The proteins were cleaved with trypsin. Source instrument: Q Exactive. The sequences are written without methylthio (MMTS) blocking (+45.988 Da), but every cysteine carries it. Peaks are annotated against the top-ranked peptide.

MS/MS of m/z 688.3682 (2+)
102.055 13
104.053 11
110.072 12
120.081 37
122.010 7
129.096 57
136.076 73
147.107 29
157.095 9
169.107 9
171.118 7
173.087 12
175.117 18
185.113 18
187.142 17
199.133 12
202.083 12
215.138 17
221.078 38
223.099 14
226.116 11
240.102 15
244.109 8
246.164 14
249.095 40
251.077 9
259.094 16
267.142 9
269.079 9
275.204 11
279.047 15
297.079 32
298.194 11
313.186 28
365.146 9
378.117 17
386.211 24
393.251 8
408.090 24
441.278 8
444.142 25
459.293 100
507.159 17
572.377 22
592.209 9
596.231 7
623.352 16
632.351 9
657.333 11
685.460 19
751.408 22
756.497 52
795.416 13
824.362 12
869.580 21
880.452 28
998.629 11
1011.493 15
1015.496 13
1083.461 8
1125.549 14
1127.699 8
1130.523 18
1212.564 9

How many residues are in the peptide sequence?
The peptide is 12 residues long.

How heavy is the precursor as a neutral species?
(m/z − 1.00728) × 2 = 1374.722 Da.

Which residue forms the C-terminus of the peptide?
It is lysine (K).

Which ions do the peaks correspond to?
102.055: immonium E, 221.078: a2, 275.204: y2, 313.186: internal-PSK, 378.117: b3, 408.090: internal-CEE, 441.278: y4-H2O, 459.293: y4, 507.159: b4, 572.377: y5, 685.460: y6, 756.497: y7, 869.580: y8, 998.629: y9

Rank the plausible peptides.
VCEEIAIIPSKK
Confidence: 0.99

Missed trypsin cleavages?
1; cleavage was missed after K11.